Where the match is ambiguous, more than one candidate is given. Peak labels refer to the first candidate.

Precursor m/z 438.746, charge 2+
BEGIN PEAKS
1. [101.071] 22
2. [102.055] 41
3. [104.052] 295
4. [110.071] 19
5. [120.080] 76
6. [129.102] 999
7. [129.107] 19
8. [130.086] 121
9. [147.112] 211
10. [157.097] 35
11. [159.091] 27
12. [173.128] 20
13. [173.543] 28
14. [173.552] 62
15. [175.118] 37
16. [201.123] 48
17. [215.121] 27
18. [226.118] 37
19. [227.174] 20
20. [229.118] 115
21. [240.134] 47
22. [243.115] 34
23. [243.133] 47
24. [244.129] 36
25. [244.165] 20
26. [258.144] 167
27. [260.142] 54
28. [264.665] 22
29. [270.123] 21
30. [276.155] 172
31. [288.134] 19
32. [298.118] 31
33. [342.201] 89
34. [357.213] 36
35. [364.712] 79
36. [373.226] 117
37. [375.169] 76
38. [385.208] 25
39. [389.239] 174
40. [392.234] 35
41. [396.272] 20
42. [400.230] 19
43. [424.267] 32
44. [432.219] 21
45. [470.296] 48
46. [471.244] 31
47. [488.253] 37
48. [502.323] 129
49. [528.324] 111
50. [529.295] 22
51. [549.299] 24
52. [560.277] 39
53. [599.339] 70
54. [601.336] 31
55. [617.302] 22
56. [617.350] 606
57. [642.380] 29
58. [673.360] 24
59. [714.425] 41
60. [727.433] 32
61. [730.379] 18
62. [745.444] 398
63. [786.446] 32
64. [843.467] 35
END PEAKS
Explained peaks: 147.112 y1 +K, 502.323 y4 +ELL, 617.350 y5 +D, 745.444 y6 +K, 373.226 y6++, 260.142 b2 +MK, 375.169 b3 +D, 730.379 b6 +ELL, 129.102 y1-H2O, 130.086 y1-NH3, 599.339 y5-H2O, 727.433 y6-H2O, 364.712 y6-NH3++, 243.115 b2-NH3, 227.174 internal LL, 243.133 internal EL, 244.129 internal KD, 471.244 internal DELL, 102.055 imm(E), 104.052 imm(M)
Peptide: MKDELLK [70%]

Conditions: The analysed material came from Mus musculus. Sample details: material: macrophage protein extract; treatment: LPS stimulation overnight; dose: 500 ng/ml LPS; extract: immunoprecipitation with biotinylated monoclonal antibody. The peptides come from proteins digested with trypsin. These are HCD spectra acquired on Orbitrap Fusion Lumos.